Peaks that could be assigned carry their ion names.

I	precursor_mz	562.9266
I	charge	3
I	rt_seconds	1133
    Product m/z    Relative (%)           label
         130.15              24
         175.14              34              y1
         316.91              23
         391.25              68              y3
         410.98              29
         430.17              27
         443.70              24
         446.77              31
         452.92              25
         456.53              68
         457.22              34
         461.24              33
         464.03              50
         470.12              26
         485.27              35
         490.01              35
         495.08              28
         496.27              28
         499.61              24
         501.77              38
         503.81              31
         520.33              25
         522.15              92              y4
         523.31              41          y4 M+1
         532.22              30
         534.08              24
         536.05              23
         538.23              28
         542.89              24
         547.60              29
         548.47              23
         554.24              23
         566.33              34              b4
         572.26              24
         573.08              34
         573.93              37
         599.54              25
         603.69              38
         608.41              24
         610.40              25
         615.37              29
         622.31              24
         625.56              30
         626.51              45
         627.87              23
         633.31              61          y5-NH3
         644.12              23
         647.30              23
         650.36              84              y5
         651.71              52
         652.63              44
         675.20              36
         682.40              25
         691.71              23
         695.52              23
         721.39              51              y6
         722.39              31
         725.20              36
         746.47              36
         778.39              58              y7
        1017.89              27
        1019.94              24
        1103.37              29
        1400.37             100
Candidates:
1) IEHWTNQGAQMSER [99%]
Modifications: none
Chemical formula: C70H107N23O24S
Monoisotopic mass: 1685.7580 Da
Share of listed intensity explained: 23%
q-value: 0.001
From protein: Small ribosomal subunit protein bS16 (rpsP, P57474)

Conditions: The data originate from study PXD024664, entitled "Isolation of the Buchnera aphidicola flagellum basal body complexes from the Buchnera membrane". The specimen is from Buchnera aphidicola str. APS (Acyrthosiphon pisum). Conditions of this sample: strain: APS (symbiont of Acyrthosiphon pisum); material: Buchnera cells isolated from pea aphids; host: Acyrthosiphon pisum line LSR1, 4th instar. The protein sample was treated with trypsin for digestion. Instrument = Orbitrap Fusion. Fragment tolerance: 0.5 m/z.